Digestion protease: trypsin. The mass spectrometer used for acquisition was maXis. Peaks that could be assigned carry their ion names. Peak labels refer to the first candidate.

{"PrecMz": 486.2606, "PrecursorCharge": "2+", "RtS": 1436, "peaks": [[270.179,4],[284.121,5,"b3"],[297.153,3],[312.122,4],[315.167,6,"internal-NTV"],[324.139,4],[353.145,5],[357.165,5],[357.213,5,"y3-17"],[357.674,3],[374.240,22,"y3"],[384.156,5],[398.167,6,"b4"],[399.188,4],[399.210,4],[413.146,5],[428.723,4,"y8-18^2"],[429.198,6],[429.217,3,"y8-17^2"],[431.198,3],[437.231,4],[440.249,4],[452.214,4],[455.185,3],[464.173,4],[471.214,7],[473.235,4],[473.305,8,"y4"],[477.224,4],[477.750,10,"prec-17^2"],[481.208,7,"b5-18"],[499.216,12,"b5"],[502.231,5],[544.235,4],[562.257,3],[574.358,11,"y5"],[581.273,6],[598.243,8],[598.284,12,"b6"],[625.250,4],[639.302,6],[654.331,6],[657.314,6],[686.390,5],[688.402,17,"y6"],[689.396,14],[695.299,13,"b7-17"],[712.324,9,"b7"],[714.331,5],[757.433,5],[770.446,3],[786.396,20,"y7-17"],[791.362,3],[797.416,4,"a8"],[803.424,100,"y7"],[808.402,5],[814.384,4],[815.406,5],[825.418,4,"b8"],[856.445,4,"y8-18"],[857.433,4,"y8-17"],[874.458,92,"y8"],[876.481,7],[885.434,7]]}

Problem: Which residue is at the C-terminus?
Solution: Lysine (K).

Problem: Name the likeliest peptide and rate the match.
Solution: PADNTVNIK
Reliability: 99%

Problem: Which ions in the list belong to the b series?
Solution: b3, b4, b5, b6, b7 and b8.